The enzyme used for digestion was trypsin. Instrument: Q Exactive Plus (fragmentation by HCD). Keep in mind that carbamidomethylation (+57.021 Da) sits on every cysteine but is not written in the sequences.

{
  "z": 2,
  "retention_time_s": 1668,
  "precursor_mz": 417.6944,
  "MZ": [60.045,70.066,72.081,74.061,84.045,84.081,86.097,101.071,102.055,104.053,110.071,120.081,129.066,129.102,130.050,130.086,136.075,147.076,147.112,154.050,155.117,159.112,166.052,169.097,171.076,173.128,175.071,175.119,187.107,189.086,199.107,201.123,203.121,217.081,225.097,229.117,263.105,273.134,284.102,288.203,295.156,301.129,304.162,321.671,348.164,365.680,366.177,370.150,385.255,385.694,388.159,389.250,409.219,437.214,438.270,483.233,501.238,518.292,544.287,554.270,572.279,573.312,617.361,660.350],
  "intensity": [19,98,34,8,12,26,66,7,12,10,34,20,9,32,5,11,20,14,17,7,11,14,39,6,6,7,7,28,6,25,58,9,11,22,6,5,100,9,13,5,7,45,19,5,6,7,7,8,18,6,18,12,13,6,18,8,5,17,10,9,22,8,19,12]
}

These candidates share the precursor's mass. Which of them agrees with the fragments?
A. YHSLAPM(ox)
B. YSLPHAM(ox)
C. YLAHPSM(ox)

It is A, YHSLAPM(ox). Matching b and y ions: 6 for A, 1 for B and 1 for C.

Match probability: 98%
Peak annotations: 263.105 y2+, 70.066 immonium P, 86.097 immonium L/I, 199.107 y2-CH4SO+, 301.129 b2+, 166.052 y1+, 110.071 immonium H, 572.279 b5+, 136.075 immonium Y, 60.045 immonium S, 388.159 b3+, 409.219 int HSLA, 102.055 y1-CH4SO+, 544.287 a5+, 104.053 immonium M, 201.123 int SL, 273.134 a2+, 554.270 b5-H2O+, 370.150 b3-H2O+, 483.233 b4-H2O+, 173.128 int SL-CO, 225.097 int HS, 169.097 int AP, 385.694 p-CH4SO++, 501.238 b4+